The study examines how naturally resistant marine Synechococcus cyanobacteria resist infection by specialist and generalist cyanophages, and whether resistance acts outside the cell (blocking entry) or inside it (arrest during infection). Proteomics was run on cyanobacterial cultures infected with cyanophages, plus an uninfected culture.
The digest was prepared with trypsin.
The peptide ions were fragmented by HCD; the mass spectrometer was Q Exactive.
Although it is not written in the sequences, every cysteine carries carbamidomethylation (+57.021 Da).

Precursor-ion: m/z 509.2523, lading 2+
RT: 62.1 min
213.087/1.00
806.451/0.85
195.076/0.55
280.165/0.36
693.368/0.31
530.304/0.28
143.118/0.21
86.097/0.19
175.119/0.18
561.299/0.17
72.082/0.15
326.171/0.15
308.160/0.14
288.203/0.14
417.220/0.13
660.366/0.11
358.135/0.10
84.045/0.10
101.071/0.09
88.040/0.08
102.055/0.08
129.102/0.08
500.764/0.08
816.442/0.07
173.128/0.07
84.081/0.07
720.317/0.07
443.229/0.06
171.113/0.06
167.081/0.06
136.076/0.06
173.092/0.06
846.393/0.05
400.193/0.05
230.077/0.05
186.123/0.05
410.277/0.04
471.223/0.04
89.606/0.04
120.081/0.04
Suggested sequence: NDQVGTDLR
Probability: 99%
Chemical formula: C40H68N14O17; Calculated monoisotopic mass: 1016.4887 Da; Error: +1.3 ppm; Backbone bonds with an ion: 5 of 8; Stretches of unproven order: N1-D2, G5-D7
Marked peaks: 175.119 = y1; 288.203 = y2; 561.299 = y5; 660.366 = y6; 230.077 = b2; 358.135 = b3; 443.229 = y8-18^2; 72.082 = imm(V); 84.045 = imm(Q-17); 86.097 = imm(L/I); 88.040 = imm(D); 101.071 = imm(Q)